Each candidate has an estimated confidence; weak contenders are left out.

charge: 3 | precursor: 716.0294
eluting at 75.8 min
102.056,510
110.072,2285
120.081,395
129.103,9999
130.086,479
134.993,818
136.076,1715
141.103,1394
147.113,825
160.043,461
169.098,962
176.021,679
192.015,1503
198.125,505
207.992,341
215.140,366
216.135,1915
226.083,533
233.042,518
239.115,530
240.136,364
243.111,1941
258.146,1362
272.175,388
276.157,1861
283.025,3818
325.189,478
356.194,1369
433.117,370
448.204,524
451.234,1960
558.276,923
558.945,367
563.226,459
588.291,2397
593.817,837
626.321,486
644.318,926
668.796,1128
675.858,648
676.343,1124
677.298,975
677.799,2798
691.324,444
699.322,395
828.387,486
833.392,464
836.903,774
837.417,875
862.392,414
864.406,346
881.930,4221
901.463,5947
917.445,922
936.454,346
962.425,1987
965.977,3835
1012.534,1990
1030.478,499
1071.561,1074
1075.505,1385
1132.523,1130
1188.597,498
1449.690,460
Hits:
1. SKPAPSESAGYGIPLKDGDEK (prob. 99%)
PTMs: none | Formula: C93H148N24O34 | Calculated mass: 2145.0590 Da | Precursor error: +3.4 ppm | Backbone bonds with an ion: 12 of 20 | Protein: Receptor expression-enhancing protein 3 (REEP3, Q6NUK4) | Protein positions: 180-200 | Organism: Homo sapiens | Order taken from the database: S1-K2, S6-Y11, P14-L15, G18-D19
Identified fragments: E immonium 102.056; y1-H2O 129.103; y1-NH3 130.086; Y immonium 136.076; y1 147.113; b2-H2O 198.125; b2 216.135; y2-H2O 258.146; y2 276.157; y4 448.204; y8 2+ 451.234; y5 563.226; y19 3+ 644.318; y6 691.324; y16 2+ 833.392; b9-H2O 837.417; y17 2+ 881.930; y8 901.463; y18 2+ 917.445; y19 2+ 965.977; y10 1071.561; b11 1075.505; b12 1132.523

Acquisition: The material is from Homo sapiens. The sample: material: cultured cells; method: SILAC triplex (light, medium, heavy), Q Exactive HCD DDA; mixed cell types: embryonic stem cells, embryonic stem cell-derived MSC, bone marrow-derived MSC; extract: nuclear protein fraction; fraction: 3. Proteins were proteolysed with trypsin. Ions fragmented via HCD.